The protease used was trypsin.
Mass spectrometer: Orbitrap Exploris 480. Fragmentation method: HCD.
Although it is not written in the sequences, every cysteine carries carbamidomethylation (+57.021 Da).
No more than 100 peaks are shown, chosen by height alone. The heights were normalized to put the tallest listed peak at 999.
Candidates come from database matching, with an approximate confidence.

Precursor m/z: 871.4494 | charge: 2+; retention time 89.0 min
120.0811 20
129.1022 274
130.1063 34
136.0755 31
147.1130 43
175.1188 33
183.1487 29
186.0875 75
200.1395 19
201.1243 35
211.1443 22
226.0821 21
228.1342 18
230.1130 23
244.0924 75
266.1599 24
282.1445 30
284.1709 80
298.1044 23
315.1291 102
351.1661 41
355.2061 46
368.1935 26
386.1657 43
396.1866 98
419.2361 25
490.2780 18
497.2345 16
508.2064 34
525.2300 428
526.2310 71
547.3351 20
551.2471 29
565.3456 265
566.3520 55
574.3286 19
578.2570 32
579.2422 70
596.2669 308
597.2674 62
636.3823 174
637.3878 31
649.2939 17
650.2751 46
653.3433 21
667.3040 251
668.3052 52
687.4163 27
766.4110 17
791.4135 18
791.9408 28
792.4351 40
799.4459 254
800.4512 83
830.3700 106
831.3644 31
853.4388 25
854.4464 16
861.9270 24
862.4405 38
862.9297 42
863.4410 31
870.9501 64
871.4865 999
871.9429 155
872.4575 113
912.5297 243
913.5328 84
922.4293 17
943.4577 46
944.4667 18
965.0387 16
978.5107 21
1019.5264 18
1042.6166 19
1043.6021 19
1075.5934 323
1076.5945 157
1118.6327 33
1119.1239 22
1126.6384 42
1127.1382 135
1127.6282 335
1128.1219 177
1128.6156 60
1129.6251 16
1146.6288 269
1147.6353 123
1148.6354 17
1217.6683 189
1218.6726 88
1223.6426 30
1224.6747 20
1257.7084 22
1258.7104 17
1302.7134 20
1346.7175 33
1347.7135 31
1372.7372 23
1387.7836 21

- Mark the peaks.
  147.1130 y1, 284.1709 y2, 355.2061 y3, 565.3456 y5, 636.3823 y6, 799.4459 y7, 912.5297 y8, 1075.5934 y9, 1146.6288 y10, 1217.6683 y11, 1346.7175 y12, 282.1445 b3, 396.1866 b4, 525.2300 b5, 596.2669 b6, 667.3040 b7, 830.3700 b8, 943.4577 b9, 129.1022 y1-H2O, 266.1599 y2-H2O, 508.2064 b5-NH3, 578.2570 b6-H2O, 579.2422 b6-NH3, 649.2939 b7-H2O, 650.2751 b7-NH3, 368.1935 a4, 497.2345 a5, 862.4405 precursor-H2O²⁺, 862.9297 precursor-NH3²⁺, 183.1487 PL-CO internal, 186.0875 AN internal, 211.1443 PL internal, 226.0821 NE-H2O internal, 244.0924 NE internal, 315.1291 ANE internal, 386.1657 ANEA internal, 136.0755 immonium Y, 130.1063 y1-H2O iso1, 526.2310 b5 iso1, 566.3520 y5 iso1, 597.2674 b6 iso1, 637.3878 y6 iso1, 668.3052 b7 iso1, 800.4512 y7 iso1, 913.5328 y8 iso1, 944.4667 b9 iso1, 1076.5945 y9 iso1, 1147.6353 y10 iso1, 1148.6354 y10 iso2, 1218.6726 y11 iso1, 1347.7135 y12 iso1

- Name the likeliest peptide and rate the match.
  - [Gln->pyro-Glu]-QVANEAAYLYAPLAHK [0.99]

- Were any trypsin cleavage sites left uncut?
  None were missed.